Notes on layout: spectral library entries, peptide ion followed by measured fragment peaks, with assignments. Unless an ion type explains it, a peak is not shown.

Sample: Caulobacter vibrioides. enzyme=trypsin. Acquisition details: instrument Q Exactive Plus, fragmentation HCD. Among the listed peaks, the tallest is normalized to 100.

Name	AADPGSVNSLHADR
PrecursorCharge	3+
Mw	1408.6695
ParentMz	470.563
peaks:
110.071: 19% "H immonium", 115.087: 78% "a2", 127.087: 5% "int(PG-CO)", 143.081: 100% "b2", 155.081: 22% "int(PG)", 175.119: 37% "y1", 185.092: 17% "int(DP-CO)", 186.124: 10% "int(VN-CO)", 187.072: 4% "int(AD)", 213.086: 9% "int(DP)",
214.118: 3% "int(VN)", 224.104: 6% "int(PGS-H2O)", 242.114: 18% "int(PGS)", 249.625: 19% "y4 2+", 258.108: 26% "b3", 270.109: 4% "int(DPG)", 290.147: 4% "y2", 341.182: 4% "int(PGSV)", 349.681: 2% "y6 2+", 357.141: 4% "int(DPGS)",
361.182: 29% "y3", 384.863: 57% "y11 3+", 406.704: 21% "y7 2+", 456.237: 4% "y8 2+", 498.242: 42% "y4", 499.755: 9% "y9 2+", 519.260: 4% "y10-H2O 2+", 519.753: 4% "y10-NH3 2+", 528.264: 31% "y10 2+", 567.786: 11% "y11-H2O 2+",
576.790: 24% "y11 2+", 611.324: 10% "y5", 698.358: 23% "y6", 795.371: 8% "y7-NH3", 812.401: 48% "y7", 911.470: 15% "y8", 998.496: 9% "y9", 1055.518: 17% "y10"
How sure: secure

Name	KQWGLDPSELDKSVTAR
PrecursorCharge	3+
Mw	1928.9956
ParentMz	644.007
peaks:
159.092: 15% "W immonium", 171.114: 5% "int(GL)", 175.119: 16% "y1", 217.082: 8% "int(SE)", 222.127: 5% "b3 2+", 239.150: 22% "b2-H2O", 240.134: 19% "b2-NH3", 244.108: 14% "int(WG)", 244.131: 4% "int(DK)", 257.161: 8% "b2",
287.150: 7% "int(QW-CO)", 314.135: 7% "int(PSE)", 315.145: 5% "int(QW)", 331.204: 8% "y6 2+", 347.203: 7% "y3", 388.718: 4% "y7 2+", 443.237: 4% "b3", 446.271: 7% "y4", 472.218: 17% "int(WGLD)", 533.304: 42% "y5",
542.245: 4% "int(PSELD)", 592.816: 5% "y11-H2O 2+", 601.823: 100% "y11 2+", 638.323: 5% "precursor-NH3 3+", 659.337: 7% "y12 2+", 661.395: 29% "y6", 715.875: 5% "y13 2+", 728.370: 24% "b6", 744.390: 16% "y14 2+", 776.424: 34% "y7",
837.426: 22% "y15 2+", 837.932: 27% "y15 2+ 13C", 889.509: 13% "y8", 892.949: 5% "y16-NH3 2+", 1018.553: 5% "y9", 1041.498: 5% "b9", 1202.635: 45% "y11", 1317.666: 6% "y12"
How sure: secure

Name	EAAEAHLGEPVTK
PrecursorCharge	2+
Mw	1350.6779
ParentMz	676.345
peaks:
102.055: 12% "a1", 110.072: 54% "H immonium", 129.102: 46% "y1-H2O", 147.113: 40% "y1", 173.092: 14% "a2", 183.077: 9% "b2-H2O", 197.129: 11% "int(PV)", 201.087: 35% "b2", 209.103: 9% "int(AH)", 230.150: 14% "y2-H2O",
248.160: 100% "y2", 272.123: 16% "b3", 401.161: 14% "b4", 440.747: 13% "y8 2+", 444.283: 53% "y4", 576.302: 32% "y11 2+", 609.257: 13% "b6", 630.344: 42% "y6", 667.342: 44% "precursor-H2O 2+", 722.339: 15% "b7",
743.427: 40% "y7", 880.482: 32% "y8", 890.396: 16% "b9-H2O", 908.410: 35% "b9", 951.522: 13% "y9"
How sure: secure

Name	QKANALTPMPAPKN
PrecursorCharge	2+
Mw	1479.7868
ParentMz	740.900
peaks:
226.155: 100% "int(PK)", 239.151: 14% "b2-H2O", 240.134: 19% "b2-NH3", 311.168: 11% "b3-NH3", 328.197: 12% "b3", 358.209: 74% "y3", 526.297: 40% "y5", 731.894: 19% "precursor-H2O 2+", 754.384: 37% "y7", 855.430: 36% "y8",
937.497: 11% "b9-H2O", 968.528: 13% "y9", 1224.623: 15% "y12"
How sure: secure